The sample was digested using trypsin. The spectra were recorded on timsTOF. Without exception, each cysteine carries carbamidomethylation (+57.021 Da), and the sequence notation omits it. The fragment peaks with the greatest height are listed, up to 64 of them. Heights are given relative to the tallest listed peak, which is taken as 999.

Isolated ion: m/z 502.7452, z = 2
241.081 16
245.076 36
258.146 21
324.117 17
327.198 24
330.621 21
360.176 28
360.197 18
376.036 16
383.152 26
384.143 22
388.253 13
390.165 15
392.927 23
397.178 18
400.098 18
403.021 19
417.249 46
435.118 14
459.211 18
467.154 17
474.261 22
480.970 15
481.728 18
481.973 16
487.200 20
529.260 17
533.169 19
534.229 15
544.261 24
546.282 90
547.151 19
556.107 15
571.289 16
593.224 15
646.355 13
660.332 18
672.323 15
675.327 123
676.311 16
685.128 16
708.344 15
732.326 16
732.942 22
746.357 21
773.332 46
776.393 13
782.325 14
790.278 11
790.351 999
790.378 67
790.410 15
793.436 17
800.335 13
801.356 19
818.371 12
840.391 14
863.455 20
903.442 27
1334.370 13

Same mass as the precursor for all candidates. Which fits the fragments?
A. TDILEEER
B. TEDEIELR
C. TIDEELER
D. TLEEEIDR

Answer: C

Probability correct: 99%
Peak labels: {"y_3": 417.249, "y_4": 546.282, "y_5": 675.327, "y_6": 790.351, "y_7": 903.442, "b_4": 459.211, "y_4-NH3": 529.260, "y_6-NH3": 773.332, "int. DE": 245.076, "int. IDEE": 487.200}